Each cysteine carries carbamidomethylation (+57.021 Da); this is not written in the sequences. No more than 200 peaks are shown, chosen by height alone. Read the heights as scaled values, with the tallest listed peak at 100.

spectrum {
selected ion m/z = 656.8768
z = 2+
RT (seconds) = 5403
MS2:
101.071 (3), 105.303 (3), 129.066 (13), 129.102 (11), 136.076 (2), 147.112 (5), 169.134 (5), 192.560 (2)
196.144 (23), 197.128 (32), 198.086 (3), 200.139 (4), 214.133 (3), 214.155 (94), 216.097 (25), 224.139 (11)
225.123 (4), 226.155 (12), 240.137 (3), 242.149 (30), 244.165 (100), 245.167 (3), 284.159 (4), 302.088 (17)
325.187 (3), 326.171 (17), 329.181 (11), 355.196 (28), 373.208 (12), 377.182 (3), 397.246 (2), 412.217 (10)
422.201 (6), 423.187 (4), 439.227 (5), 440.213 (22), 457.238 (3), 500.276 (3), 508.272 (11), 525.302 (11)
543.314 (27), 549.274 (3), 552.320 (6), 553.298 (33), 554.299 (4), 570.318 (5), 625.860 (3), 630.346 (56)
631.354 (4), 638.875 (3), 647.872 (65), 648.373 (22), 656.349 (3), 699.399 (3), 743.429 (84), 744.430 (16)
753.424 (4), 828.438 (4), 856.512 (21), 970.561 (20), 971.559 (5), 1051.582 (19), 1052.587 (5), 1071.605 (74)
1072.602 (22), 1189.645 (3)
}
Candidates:
#1 QITNILSGIEPK (firm, 99%)
Formula: C58H101N15O19
Backbone bonds with an ion: 9 of 11
From protein: dTDP-glucose 4,6-dehydratase (BSQ49_04020, A0A3Q8CK14)
Location: 202-213
Organism: Liquorilactobacillus hordei
Observed mass: 1311.739 Da
Fragment assignments: 244.165 -> y2 | 214.155 -> a2 | 743.429 -> y7 | 1071.605 -> y10 | 647.872 -> p-H2O++ | 630.346 -> y6 | 553.298 -> b5-NH3 | 242.149 -> b2 | 355.196 -> y3-H2O | 543.314 -> y5 | 216.097 -> TN internal | 648.373 -> p-H2O++ M+1 | 1072.602 -> y10 M+1 | 440.213 -> b4-NH3 | 856.512 -> y8 | 970.561 -> y9 | 1051.582 -> b10-H2O | 326.171 -> b3-NH3 | 744.430 -> y7 M+1 | 226.155 -> y2-H2O | 373.208 -> y3 | 129.102 -> y1-H2O | 525.302 -> y5-H2O | 224.139 -> b2-H2O | 329.181 -> ITN internal | 552.320 -> b5-H2O | 147.112 -> y1 | 971.559 -> y9 M+1 | 1052.587 -> b10-H2O M+1 | 439.227 -> b4-H2O | 570.318 -> b5 | 554.299 -> b5-NH3 M+1 | 225.123 -> b2-NH3 | 631.354 -> y6 M+1 | 325.187 -> b3-H2O | 101.071 -> a1 | 457.238 -> b4 | 198.086 -> TN-H2O internal | 245.167 -> y2 M+1

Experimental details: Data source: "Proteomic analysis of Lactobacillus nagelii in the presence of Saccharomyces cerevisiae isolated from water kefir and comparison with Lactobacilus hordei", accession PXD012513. Recorded for this sample: organism: Liquorilactobacillus hordei; strain: TMW 1.1822; material: whole culture cells; treatment: none (single culture); time: 10 hour; medium: water kefir medium. Enzyme used for proteolysis: trypsin. Spectra from Q Exactive HF, fragmentation method HCD.